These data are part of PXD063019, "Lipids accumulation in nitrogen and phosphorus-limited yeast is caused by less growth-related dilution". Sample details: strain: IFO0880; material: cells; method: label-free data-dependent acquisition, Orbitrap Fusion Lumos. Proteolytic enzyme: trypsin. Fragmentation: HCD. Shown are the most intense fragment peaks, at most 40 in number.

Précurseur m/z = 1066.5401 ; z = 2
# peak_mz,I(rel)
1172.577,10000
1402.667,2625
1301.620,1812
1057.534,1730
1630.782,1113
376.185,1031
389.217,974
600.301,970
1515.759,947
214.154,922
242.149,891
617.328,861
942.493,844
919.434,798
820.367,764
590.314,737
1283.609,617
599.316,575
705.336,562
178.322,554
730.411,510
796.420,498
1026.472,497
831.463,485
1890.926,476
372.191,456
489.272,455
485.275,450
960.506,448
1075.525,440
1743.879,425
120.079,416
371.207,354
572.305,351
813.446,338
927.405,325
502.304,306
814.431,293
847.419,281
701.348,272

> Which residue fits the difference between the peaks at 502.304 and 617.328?
Gap: 115.024 | Match: aspartate (D) | Residue mass: 115.027

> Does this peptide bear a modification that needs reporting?
No, none to report.

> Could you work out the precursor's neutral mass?
The calculation (m/z − 1.00728) × 2 returns 2131.066 Da.

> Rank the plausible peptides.
QIFLDLTEPGVVDDSEQVK (confidence 99%)

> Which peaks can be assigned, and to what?
120.079,F immonium
214.154,a2
242.149,b2
371.207,b3-H2O
372.191,b3-NH3
376.185,int. FLD
389.217,b3
485.275,b4-NH3
489.272,int. IFLD
502.304,b4
572.305,y5-H2O
590.314,y5
599.316,b5-H2O
600.301,b5-NH3
617.328,b5
705.336,y6
730.411,b6
813.446,b7-H2O
814.431,b7-NH3
820.367,y7
831.463,b7
919.434,y8
942.493,b8-H2O
960.506,b8
1057.534,precursor-H2O++
1075.525,y10
1172.577,y11
1283.609,y12-H2O
1301.620,y12
1402.667,y13
1515.759,y14
1630.782,y15
1743.879,y16
1890.926,y17

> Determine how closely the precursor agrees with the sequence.
Compared with the calculated m/z (1066.5415), the error amounts to -1.3 ppm.

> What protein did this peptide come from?
UDP-glucose 6-dehydrogenase (FGENESH: predicted gene_18.7, A0A061BIQ6, Rhodotorula toruloides), residues 381 to 399; the same sequence is also encoded elsewhere (other genes: 1).